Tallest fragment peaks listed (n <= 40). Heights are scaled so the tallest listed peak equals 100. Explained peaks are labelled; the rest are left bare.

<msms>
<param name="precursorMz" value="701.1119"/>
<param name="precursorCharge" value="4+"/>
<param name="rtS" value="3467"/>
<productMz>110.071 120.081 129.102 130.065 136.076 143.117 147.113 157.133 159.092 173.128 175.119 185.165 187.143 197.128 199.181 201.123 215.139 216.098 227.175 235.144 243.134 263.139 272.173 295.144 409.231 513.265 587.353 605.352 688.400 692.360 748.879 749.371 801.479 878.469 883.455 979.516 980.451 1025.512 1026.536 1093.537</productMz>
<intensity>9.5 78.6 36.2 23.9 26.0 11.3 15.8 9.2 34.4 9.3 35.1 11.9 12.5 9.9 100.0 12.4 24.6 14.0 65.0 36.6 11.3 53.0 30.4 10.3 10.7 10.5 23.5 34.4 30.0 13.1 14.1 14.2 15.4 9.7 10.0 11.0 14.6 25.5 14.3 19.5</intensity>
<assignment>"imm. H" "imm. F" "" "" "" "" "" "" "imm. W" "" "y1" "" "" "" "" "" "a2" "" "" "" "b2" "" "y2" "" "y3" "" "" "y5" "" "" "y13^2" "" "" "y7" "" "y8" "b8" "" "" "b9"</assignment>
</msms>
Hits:
1. ELWHEIN[Deamidated]GLLVGFGQQTC[Carbamidomethyl]LPVHPR - moderate
Measured neutral mass: 2800.418 Da

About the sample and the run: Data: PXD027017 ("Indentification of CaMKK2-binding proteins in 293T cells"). Sample species: Homo sapiens. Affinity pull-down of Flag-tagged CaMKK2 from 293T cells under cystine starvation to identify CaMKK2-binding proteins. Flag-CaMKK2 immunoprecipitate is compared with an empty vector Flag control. Recorded for this sample: strain: HEK293T; material: cells; genotype: Flag empty vector; treatment: pull-down control (Flag empty vector); extract: anti-Flag immunoprecipitate. The protease here was trypsin. Note that the data were acquired on Q Exactive with HCD fragmentation.